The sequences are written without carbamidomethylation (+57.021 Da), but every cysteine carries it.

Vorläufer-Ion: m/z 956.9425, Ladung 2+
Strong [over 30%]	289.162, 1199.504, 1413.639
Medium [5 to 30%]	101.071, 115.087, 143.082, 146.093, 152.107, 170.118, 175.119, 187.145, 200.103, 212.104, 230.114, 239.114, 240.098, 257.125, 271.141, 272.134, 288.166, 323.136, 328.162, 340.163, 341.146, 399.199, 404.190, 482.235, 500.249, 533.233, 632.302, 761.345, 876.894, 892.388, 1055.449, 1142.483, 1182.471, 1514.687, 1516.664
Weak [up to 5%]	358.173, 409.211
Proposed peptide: AAQQTK(+86.04)GSYMEVEDNR (fairly high, 90%)
Formula: C78H125N23O31S; Monoisotopic mass: 1911.8633 Da; Mass error: +3.8 ppm; Intensity explained: 84%; Cleavages seen: 14 of 15; From protein: Aquaporin-4 (Aqp4, P55088); Taxon: Mus musculus; Measured neutral mass: 1911.870 Da
Marked peaks: 101.071 -> Imm-Q, 115.087 -> a2, 143.082 -> b2, 175.119 -> y1, 200.103 -> internal AQ, 212.104 -> internal QT-H2O, 230.114 -> internal QT, 257.125 -> internal QQ, 271.141 -> b3, 272.134 -> y2-NH3, 289.162 -> y2, 328.162 -> internal AQQ, 340.163 -> internal QQT-H2O, 358.173 -> internal QQT, 399.199 -> b4, 404.190 -> y3, 482.235 -> b5-H2O, 500.249 -> b5, 533.233 -> y4, 632.302 -> y5, 761.345 -> y6, 876.894 -> y14-H2O^2, 892.388 -> y7, 1055.449 -> y8, 1142.483 -> y9, 1182.471 -> y10-NH3, 1199.504 -> y10, 1413.639 -> y11, 1514.687 -> y12

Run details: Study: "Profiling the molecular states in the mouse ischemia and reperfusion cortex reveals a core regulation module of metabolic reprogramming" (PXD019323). The sample under study is from Mus musculus. Protease used: trypsin. Mass spectrometer Q Exactive Plus, fragmentation HCD.